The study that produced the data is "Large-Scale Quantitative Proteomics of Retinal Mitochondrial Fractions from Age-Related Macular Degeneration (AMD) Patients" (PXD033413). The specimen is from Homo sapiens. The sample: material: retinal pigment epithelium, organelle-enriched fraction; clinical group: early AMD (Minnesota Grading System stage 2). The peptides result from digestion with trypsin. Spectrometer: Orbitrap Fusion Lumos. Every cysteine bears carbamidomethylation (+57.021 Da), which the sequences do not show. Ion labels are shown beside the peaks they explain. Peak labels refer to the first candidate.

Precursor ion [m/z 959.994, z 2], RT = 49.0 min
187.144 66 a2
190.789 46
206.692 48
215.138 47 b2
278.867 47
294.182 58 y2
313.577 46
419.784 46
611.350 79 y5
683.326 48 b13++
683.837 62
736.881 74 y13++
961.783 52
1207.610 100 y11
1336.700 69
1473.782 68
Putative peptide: TITMHKDSTGHVGFIFK
Match probability: 0.90
Modified residues: none; Monoisotopic mass: 1917.9771 Da; Matched intensity: 49%; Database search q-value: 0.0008; Protein: Syntenin-1 (SDCBP, O00560); Protein's organism: Homo sapiens; Precursor neutral mass: 1917.973 Da